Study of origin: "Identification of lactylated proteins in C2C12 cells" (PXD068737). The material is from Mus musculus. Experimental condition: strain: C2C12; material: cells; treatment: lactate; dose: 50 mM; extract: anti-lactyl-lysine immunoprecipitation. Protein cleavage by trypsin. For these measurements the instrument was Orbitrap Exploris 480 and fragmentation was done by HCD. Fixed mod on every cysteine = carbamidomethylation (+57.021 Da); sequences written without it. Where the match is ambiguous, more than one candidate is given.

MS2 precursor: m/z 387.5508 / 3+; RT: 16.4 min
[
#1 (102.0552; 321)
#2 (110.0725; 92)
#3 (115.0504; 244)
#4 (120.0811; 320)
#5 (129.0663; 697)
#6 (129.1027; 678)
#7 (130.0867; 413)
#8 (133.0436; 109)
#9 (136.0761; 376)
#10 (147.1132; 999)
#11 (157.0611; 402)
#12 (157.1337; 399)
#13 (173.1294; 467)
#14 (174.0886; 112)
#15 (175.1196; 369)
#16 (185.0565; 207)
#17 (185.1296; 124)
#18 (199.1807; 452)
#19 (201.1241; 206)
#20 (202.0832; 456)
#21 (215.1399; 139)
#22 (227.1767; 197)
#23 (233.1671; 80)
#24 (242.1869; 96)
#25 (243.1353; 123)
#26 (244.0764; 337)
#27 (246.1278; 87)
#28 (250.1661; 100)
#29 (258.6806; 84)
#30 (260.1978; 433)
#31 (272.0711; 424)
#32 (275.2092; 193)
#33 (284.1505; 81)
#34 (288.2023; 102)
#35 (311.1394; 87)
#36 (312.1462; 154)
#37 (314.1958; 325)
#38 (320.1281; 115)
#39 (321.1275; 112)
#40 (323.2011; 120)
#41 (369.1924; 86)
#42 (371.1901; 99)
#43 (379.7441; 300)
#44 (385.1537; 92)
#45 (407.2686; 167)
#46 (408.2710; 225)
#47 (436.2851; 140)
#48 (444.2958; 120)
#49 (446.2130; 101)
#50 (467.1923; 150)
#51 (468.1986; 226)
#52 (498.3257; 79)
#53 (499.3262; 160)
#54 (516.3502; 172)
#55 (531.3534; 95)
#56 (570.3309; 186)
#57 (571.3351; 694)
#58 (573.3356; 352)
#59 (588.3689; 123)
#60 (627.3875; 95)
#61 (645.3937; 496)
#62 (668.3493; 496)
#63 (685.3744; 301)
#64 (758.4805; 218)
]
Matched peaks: 147.11: y1 +K, 275.21: y2 +K, 516.35: y4 +QI, 258.68: y4++, 645.39: y5 +E, 323.20: y5++, 758.48: y6 +L, 379.74: y6++, 436.29: y7++ +L, 129.10: y1-H2O, 130.09: y1-NH3, 499.33: y4-NH3, 250.17: y4-NH3++, 627.39: y5-H2O, 314.20: y5-H2O++, 272.07: b2-H2O, 385.15: b3-H2O, 102.06: a1, 133.04: C(cam) immonium
Proposed peptide: ECLLEQIKK
Confidence: almost certain
Monoisotopic mass: 1159.6271 Da
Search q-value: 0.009